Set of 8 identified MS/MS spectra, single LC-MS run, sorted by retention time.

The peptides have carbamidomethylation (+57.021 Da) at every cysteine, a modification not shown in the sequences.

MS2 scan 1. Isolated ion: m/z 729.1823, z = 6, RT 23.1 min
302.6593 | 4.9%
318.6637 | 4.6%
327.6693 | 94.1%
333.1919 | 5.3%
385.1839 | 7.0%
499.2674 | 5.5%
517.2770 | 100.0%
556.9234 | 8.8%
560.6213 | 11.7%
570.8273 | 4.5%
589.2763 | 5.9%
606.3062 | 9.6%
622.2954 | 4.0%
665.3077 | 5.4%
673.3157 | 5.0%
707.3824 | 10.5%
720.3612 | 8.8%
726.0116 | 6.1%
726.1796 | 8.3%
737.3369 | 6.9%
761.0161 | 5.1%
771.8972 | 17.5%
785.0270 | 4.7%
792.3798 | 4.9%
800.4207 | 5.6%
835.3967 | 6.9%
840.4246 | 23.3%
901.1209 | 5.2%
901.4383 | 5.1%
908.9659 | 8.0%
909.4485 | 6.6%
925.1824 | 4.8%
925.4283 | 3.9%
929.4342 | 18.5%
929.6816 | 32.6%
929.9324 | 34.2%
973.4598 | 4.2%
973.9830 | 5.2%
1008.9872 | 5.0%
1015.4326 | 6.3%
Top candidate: ERRPN(+0.98)DVGEREAEEPVESEAAAEHHESGEAIRPAEVTQR picked at isotope +2
Certainty: 0.85
Monoisotopic mass: 4367.0399 Da; From protein: Expressed conserved protein (EmuJ_000412500, A0A068Y422); Protein's organism: Echinococcus multilocularis
Fragment annotation:
302.6593 | 4.9% unassigned
318.6637 | 4.6% b5-H2O^2
327.6693 | 94.1% b5^2
333.1919 | 5.3% unassigned
385.1839 | 7.0% b6^2
499.2674 | 5.5% unassigned
517.2770 | 100.0% unassigned
556.9234 | 8.8% b14^3
560.6213 | 11.7% y15^3
570.8273 | 4.5% y10^2
589.2763 | 5.9% b15^3
606.3062 | 9.6% y16^3
622.2954 | 4.0% b16^3
665.3077 | 5.4% b17^3
673.3157 | 5.0% unassigned
707.3824 | 10.5% y13^2
720.3612 | 8.8% y20^3
726.0116 | 6.1% prec-NH3^6
726.1796 | 8.3% prec-NH3^6+i
737.3369 | 6.9% b19^3
761.0161 | 5.1% b20^3
771.8972 | 17.5% y14^2
785.0270 | 4.7% unassigned
792.3798 | 4.9% y22^3
800.4207 | 5.6% y7
835.3967 | 6.9% y23^3
840.4246 | 23.3% y15^2
901.1209 | 5.2% unassigned
901.4383 | 5.1% unassigned
908.9659 | 8.0% y16^2
909.4485 | 6.6% unassigned
925.1824 | 4.8% unassigned
925.4283 | 3.9% unassigned
929.4342 | 18.5% unassigned
929.6816 | 32.6% unassigned
929.9324 | 34.2% unassigned
973.4598 | 4.2% unassigned
973.9830 | 5.2% unassigned
1008.9872 | 5.0% y18^2
1015.4326 | 6.3% unassigned

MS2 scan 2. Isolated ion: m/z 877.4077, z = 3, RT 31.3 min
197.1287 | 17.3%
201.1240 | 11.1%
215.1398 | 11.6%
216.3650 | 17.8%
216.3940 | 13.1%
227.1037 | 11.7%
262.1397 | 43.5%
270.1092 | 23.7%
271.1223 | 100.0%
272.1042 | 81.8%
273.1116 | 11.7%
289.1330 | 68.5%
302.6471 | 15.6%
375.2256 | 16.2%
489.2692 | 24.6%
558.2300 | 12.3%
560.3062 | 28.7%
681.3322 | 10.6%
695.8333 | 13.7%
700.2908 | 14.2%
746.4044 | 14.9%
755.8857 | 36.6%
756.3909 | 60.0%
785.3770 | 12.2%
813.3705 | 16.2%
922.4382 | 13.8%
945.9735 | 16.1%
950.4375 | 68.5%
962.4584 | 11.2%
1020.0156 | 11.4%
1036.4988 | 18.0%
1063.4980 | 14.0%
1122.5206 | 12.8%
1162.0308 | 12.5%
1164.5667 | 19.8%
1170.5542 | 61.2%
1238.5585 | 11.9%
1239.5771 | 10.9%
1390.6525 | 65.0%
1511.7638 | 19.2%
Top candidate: CKPGDFGPELHPETGMESVANIDK picked at isotope +2
Certainty: 0.90
Monoisotopic mass: 2627.1996 Da
Fragment annotation:
197.1287 | 17.3% unassigned
201.1240 | 11.1% unassigned
215.1398 | 11.6% unassigned
216.3650 | 17.8% unassigned
216.3940 | 13.1% unassigned
227.1037 | 11.7% int PE
262.1397 | 43.5% y2
270.1092 | 23.7% int PGD
271.1223 | 100.0% b2-H2O
272.1042 | 81.8% b2-NH3
273.1116 | 11.7% unassigned
289.1330 | 68.5% b2
302.6471 | 15.6% unassigned
375.2256 | 16.2% y3
489.2692 | 24.6% y4
558.2300 | 12.3% b5
560.3062 | 28.7% y5
681.3322 | 10.6% unassigned
695.8333 | 13.7% y13^2
700.2908 | 14.2% unassigned
746.4044 | 14.9% y7
755.8857 | 36.6% unassigned
756.3909 | 60.0% unassigned
785.3770 | 12.2% unassigned
813.3705 | 16.2% unassigned
922.4382 | 13.8% unassigned
945.9735 | 16.1% unassigned
950.4375 | 68.5% unassigned
962.4584 | 11.2% y18^2
1020.0156 | 11.4% unassigned
1036.4988 | 18.0% unassigned
1063.4980 | 14.0% y10
1122.5206 | 12.8% unassigned
1162.0308 | 12.5% y22-NH3^2
1164.5667 | 19.8% y11
1170.5542 | 61.2% y22^2
1238.5585 | 11.9% b11
1239.5771 | 10.9% unassigned
1390.6525 | 65.0% y13
1511.7638 | 19.2% unassigned

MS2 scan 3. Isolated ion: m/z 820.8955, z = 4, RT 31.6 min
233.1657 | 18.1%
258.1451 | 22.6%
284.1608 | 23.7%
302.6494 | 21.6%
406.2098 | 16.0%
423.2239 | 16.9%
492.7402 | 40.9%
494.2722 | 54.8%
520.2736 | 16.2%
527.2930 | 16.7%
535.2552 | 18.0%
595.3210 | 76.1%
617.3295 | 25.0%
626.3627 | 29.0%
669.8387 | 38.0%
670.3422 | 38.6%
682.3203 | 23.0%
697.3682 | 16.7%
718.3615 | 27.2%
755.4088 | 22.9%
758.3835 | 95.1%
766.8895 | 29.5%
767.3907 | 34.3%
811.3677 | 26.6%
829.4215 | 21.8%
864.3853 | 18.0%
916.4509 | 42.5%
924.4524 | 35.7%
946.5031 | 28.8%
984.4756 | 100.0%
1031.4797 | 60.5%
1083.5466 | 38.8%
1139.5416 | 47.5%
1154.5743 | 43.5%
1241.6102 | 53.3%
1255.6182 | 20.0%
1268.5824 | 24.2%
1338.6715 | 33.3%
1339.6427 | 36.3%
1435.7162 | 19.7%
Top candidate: IRQEVENDVATCENSPPPPIDSAYTGVYR picked at isotope +3
Certainty: 0.98
Monoisotopic mass: 3276.5357 Da; From protein: Pyruvate dehydrogenase E1 component subunit alpha (A0A068Y8I5); Protein's organism: Echinococcus multilocularis
Fragment annotation:
233.1657 | 18.1% unassigned
258.1451 | 22.6% int TGV
284.1608 | 23.7% unassigned
302.6494 | 21.6% unassigned
406.2098 | 16.0% y7-H2O^2
423.2239 | 16.9% int PPID
492.7402 | 40.9% b8^2
494.2722 | 54.8% y4
520.2736 | 16.2% int PPPID
527.2930 | 16.7% b4
535.2552 | 18.0% unassigned
595.3210 | 76.1% y5
617.3295 | 25.0% int PPPPID
626.3627 | 29.0% b5
669.8387 | 38.0% y12^2
670.3422 | 38.6% y12^2+i
682.3203 | 23.0% unassigned
697.3682 | 16.7% unassigned
718.3615 | 27.2% y13^2
755.4088 | 22.9% b6
758.3835 | 95.1% y6
766.8895 | 29.5% y14^2
767.3907 | 34.3% y14^2+i
811.3677 | 26.6% unassigned
829.4215 | 21.8% y7
864.3853 | 18.0% b15-H2O^2
916.4509 | 42.5% y8
924.4524 | 35.7% unassigned
946.5031 | 28.8% unassigned
984.4756 | 100.0% b8
1031.4797 | 60.5% y9
1083.5466 | 38.8% b9
1139.5416 | 47.5% unassigned
1154.5743 | 43.5% b10
1241.6102 | 53.3% y11
1255.6182 | 20.0% b11
1268.5824 | 24.2% unassigned
1338.6715 | 33.3% y12
1339.6427 | 36.3% unassigned
1435.7162 | 19.7% y13

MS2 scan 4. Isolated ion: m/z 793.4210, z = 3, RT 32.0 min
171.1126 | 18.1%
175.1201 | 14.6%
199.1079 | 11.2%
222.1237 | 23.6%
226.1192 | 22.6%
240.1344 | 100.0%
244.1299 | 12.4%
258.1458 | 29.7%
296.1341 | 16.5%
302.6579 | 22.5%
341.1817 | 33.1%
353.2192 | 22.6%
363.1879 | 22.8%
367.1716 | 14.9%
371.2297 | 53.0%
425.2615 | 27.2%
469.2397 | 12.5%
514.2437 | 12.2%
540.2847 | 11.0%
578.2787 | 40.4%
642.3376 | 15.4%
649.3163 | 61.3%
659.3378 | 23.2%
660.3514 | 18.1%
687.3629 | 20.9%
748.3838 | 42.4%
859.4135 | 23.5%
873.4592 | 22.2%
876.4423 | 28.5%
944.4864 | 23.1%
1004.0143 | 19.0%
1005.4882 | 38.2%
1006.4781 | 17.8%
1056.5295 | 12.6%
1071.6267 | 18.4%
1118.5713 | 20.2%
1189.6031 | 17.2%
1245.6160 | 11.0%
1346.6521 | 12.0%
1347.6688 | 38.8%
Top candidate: EKITTTDKLGTALEQVASQSEK picked at isotope +1
Certainty: 0.99
Monoisotopic mass: 2376.2384 Da
Fragment annotation:
171.1126 | 18.1% int LG
175.1201 | 14.6% unassigned
199.1079 | 11.2% unassigned
222.1237 | 23.6% unassigned
226.1192 | 22.6% unassigned
240.1344 | 100.0% b2-H2O
244.1299 | 12.4% int DK
258.1458 | 29.7% b2
296.1341 | 16.5% unassigned
302.6579 | 22.5% unassigned
341.1817 | 33.1% unassigned
353.2192 | 22.6% b3-H2O
363.1879 | 22.8% y3
367.1716 | 14.9% unassigned
371.2297 | 53.0% b3
425.2615 | 27.2% unassigned
469.2397 | 12.5% unassigned
514.2437 | 12.2% unassigned
540.2847 | 11.0% unassigned
578.2787 | 40.4% y5
642.3376 | 15.4% unassigned
649.3163 | 61.3% y6
659.3378 | 23.2% unassigned
660.3514 | 18.1% unassigned
687.3629 | 20.9% unassigned
748.3838 | 42.4% y7
859.4135 | 23.5% y8-NH3
873.4592 | 22.2% unassigned
876.4423 | 28.5% y8
944.4864 | 23.1% y18-H2O^2
1004.0143 | 19.0% y19^2
1005.4882 | 38.2% y9
1006.4781 | 17.8% unassigned
1056.5295 | 12.6% unassigned
1071.6267 | 18.4% unassigned
1118.5713 | 20.2% y10
1189.6031 | 17.2% y11
1245.6160 | 11.0% unassigned
1346.6521 | 12.0% unassigned
1347.6688 | 38.8% y13

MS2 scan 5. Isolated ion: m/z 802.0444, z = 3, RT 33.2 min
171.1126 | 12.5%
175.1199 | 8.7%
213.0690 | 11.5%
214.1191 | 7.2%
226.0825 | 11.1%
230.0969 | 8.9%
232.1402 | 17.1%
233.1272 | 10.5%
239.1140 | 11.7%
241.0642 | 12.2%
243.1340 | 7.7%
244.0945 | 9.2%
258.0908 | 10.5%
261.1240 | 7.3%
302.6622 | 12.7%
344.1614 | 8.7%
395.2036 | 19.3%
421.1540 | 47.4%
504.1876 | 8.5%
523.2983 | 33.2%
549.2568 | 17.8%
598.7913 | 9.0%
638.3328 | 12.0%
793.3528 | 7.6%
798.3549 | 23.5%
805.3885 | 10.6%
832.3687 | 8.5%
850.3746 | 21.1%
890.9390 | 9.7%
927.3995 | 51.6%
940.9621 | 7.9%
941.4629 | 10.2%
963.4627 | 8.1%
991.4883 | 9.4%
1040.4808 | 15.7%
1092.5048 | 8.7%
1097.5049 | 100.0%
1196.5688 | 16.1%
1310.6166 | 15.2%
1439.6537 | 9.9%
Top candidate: CPYTTGLGLENVGIECDKYGR picked at isotope +2
Certainty: 0.98
Monoisotopic mass: 2401.1042 Da; From protein: Dihydrolipoyl dehydrogenase (EmuJ_000870200, A0A068Y997); Protein's organism: Echinococcus multilocularis
Fragment annotation:
171.1126 | 12.5% int GL
175.1199 | 8.7% y1
213.0690 | 11.5% unassigned
214.1191 | 7.2% int NV
226.0825 | 11.1% int EN-H2O
230.0969 | 8.9% a2
232.1402 | 17.1% y2
233.1272 | 10.5% int PY-CO
239.1140 | 11.7% unassigned
241.0642 | 12.2% unassigned
243.1340 | 7.7% int LE
244.0945 | 9.2% int EN
258.0908 | 10.5% b2
261.1240 | 7.3% int PY
302.6622 | 12.7% unassigned
344.1614 | 8.7% unassigned
395.2036 | 19.3% y3
421.1540 | 47.4% b3
504.1876 | 8.5% b4-H2O
523.2983 | 33.2% y4
549.2568 | 17.8% y9^2
598.7913 | 9.0% y10^2
638.3328 | 12.0% y5
793.3528 | 7.6% b7
798.3549 | 23.5% y6
805.3885 | 10.6% y14^2
832.3687 | 8.5% b8-H2O
850.3746 | 21.1% b8
890.9390 | 9.7% unassigned
927.3995 | 51.6% y7
940.9621 | 7.9% y17^2
941.4629 | 10.2% y17^2+i
963.4627 | 8.1% b9
991.4883 | 9.4% y18^2
1040.4808 | 15.7% y8
1092.5048 | 8.7% b10
1097.5049 | 100.0% y9
1196.5688 | 16.1% y10
1310.6166 | 15.2% y11
1439.6537 | 9.9% y12

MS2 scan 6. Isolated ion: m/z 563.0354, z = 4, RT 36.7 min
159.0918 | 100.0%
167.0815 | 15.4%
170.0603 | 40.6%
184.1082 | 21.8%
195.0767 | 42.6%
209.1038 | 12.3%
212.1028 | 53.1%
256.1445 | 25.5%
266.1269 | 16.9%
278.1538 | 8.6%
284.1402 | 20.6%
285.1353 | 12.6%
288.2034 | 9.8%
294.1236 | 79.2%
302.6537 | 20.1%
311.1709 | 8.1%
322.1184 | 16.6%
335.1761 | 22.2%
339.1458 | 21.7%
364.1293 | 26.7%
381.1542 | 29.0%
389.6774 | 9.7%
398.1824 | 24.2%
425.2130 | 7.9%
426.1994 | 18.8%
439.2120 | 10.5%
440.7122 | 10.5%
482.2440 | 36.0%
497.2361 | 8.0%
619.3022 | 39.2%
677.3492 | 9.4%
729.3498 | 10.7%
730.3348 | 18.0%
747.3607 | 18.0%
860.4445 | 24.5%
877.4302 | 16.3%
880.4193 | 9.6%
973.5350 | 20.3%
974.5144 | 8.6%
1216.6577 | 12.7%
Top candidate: NPWPNVDAHSGVLLQHFGMK picked at isotope +2
Certainty: 0.98
Monoisotopic mass: 2246.1055 Da; From protein: Citrate synthase (EmuJ_001028500, A0A068YK77); Protein's organism: Echinococcus multilocularis
Fragment annotation:
159.0918 | 100.0% imm W
167.0815 | 15.4% unassigned
170.0603 | 40.6% unassigned
184.1082 | 21.8% a2
195.0767 | 42.6% b2-NH3
209.1038 | 12.3% int AH
212.1028 | 53.1% b2
256.1445 | 25.5% int PW-CO
266.1269 | 16.9% int QH
278.1538 | 8.6% y2
284.1402 | 20.6% int PW
285.1353 | 12.6% int HF
288.2034 | 9.8% unassigned
294.1236 | 79.2% unassigned
302.6537 | 20.1% unassigned
311.1709 | 8.1% int PNV
322.1184 | 16.6% unassigned
335.1761 | 22.2% y3
339.1458 | 21.7% unassigned
364.1293 | 26.7% unassigned
381.1542 | 29.0% b3-NH3
389.6774 | 9.7% unassigned
398.1824 | 24.2% b3
425.2130 | 7.9% unassigned
426.1994 | 18.8% int PNVD
439.2120 | 10.5% unassigned
440.7122 | 10.5% unassigned
482.2440 | 36.0% y4
497.2361 | 8.0% int PNVDA
619.3022 | 39.2% y5
677.3492 | 9.4% unassigned
729.3498 | 10.7% unassigned
730.3348 | 18.0% y6-NH3
747.3607 | 18.0% y6
860.4445 | 24.5% y7
877.4302 | 16.3% unassigned
880.4193 | 9.6% unassigned
973.5350 | 20.3% y8
974.5144 | 8.6% unassigned
1216.6577 | 12.7% y11

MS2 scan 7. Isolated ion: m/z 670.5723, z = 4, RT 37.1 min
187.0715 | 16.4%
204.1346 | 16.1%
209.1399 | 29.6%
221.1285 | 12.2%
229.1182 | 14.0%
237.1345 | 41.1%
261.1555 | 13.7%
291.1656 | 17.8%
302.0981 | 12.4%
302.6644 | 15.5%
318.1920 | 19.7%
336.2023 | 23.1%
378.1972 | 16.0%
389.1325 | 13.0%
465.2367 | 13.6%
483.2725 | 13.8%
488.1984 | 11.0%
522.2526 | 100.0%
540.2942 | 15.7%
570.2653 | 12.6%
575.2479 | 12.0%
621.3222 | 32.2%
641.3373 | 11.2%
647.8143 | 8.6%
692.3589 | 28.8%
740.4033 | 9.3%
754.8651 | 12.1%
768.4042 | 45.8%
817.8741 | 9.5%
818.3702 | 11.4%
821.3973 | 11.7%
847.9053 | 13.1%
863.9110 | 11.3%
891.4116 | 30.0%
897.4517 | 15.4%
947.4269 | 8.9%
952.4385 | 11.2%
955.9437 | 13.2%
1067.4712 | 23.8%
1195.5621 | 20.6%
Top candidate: HVVFGEVESGEDVVKDMEAVGSSSGK picked at isotope +1
Certainty: 0.99
Monoisotopic mass: 2677.2541 Da; From protein: Peptidyl-prolyl cis-trans isomerase (EmuJ_000920600, A0A068YAK8); Protein's organism: Echinococcus multilocularis
Fragment annotation:
187.0715 | 16.4% int GE
204.1346 | 16.1% y2
209.1399 | 29.6% a2
221.1285 | 12.2% unassigned
229.1182 | 14.0% int EV
237.1345 | 41.1% b2
261.1555 | 13.7% unassigned
291.1656 | 17.8% y3
302.0981 | 12.4% int GED
302.6644 | 15.5% unassigned
318.1920 | 19.7% b3-H2O
336.2023 | 23.1% b3
378.1972 | 16.0% y4
389.1325 | 13.0% int SGED
465.2367 | 13.6% y5
483.2725 | 13.8% b4
488.1984 | 11.0% unassigned
522.2526 | 100.0% y6
540.2942 | 15.7% b5
570.2653 | 12.6% unassigned
575.2479 | 12.0% unassigned
621.3222 | 32.2% y7
641.3373 | 11.2% unassigned
647.8143 | 8.6% y13^2
692.3589 | 28.8% y8
740.4033 | 9.3% unassigned
754.8651 | 12.1% y15^2
768.4042 | 45.8% b7
817.8741 | 9.5% unassigned
818.3702 | 11.4% unassigned
821.3973 | 11.7% y9
847.9053 | 13.1% y17^2
863.9110 | 11.3% b16^2
891.4116 | 30.0% y18^2
897.4517 | 15.4% b8
947.4269 | 8.9% y19-NH3^2
952.4385 | 11.2% y10
955.9437 | 13.2% y19^2
1067.4712 | 23.8% y11
1195.5621 | 20.6% y12

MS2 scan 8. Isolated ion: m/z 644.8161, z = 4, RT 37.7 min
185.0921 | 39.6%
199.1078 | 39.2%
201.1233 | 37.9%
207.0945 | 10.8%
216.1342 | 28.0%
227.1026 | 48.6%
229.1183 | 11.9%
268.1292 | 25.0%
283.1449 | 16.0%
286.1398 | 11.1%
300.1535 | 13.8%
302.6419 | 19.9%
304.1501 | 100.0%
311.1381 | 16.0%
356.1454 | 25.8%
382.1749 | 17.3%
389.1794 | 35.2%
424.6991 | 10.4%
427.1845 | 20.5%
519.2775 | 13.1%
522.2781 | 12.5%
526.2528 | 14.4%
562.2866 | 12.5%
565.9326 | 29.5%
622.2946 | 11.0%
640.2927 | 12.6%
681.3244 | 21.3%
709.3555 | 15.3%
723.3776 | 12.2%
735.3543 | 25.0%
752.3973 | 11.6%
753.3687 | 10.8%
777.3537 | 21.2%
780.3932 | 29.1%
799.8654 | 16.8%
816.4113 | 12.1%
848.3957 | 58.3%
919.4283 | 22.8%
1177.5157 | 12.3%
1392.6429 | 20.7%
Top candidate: VGLEYFAVPEEAVNHAAEESKPST picked at isotope +2
Certainty: 0.99
Monoisotopic mass: 2573.2286 Da; From protein: Hypoxanthine phosphoribosyltransferase (EmuJ_000758800, A0A068YCV1); Protein's organism: Echinococcus multilocularis
Fragment annotation:
185.0921 | 39.6% int PS
199.1078 | 39.2% int PE-CO
201.1233 | 37.9% unassigned
207.0945 | 10.8% y2
216.1342 | 28.0% int SK
227.1026 | 48.6% int PE
229.1183 | 11.9% unassigned
268.1292 | 25.0% unassigned
283.1449 | 16.0% int YF-CO
286.1398 | 11.1% y3-H2O
300.1535 | 13.8% int GLE
302.6419 | 19.9% unassigned
304.1501 | 100.0% y3
311.1381 | 16.0% int YF
356.1454 | 25.8% int PEE
382.1749 | 17.3% int YFA
389.1794 | 35.2% y7^2
424.6991 | 10.4% y8^2
427.1845 | 20.5% int PEEA
519.2775 | 13.1% y5
522.2781 | 12.5% unassigned
526.2528 | 14.4% int PEEAV
562.2866 | 12.5% b5
565.9326 | 29.5% y16^3
622.2946 | 11.0% unassigned
640.2927 | 12.6% int PEEAVN
681.3244 | 21.3% unassigned
709.3555 | 15.3% b6
723.3776 | 12.2% unassigned
735.3543 | 25.0% y14^2
752.3973 | 11.6% a7
753.3687 | 10.8% unassigned
777.3537 | 21.2% y7
780.3932 | 29.1% b7
799.8654 | 16.8% y15^2
816.4113 | 12.1% unassigned
848.3957 | 58.3% y8
919.4283 | 22.8% y9
1177.5157 | 12.3% unassigned
1392.6429 | 20.7% unassigned

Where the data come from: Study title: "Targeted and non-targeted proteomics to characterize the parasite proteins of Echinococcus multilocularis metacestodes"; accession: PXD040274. Sample origin: Echinococcus multilocularis. The study characterises the proteome of in vitro grown Echinococcus multilocularis metacestodes, comparing vesicle tissue, vesicle fluid and conditioned culture medium, plus vesicle fluid from infected mice, and uses targeted proteomics to follow uptake of HA-tagged antigen B subunits. Vesicle tissue lysed in 8 M urea, reduced, alkylated, short SDS-PAGE, lane cut into five slices, in-gel trypsin digestion; nanoLC C18 40-min gradient on Q Exactive, data-dependent top-10 label-free acquisition. Sample conditions: material: metacestode vesicle tissue; method: nanoLC C18, Q Exactive, data-dependent label-free. Cleavage enzyme: trypsin. Fragmentation type: HCD.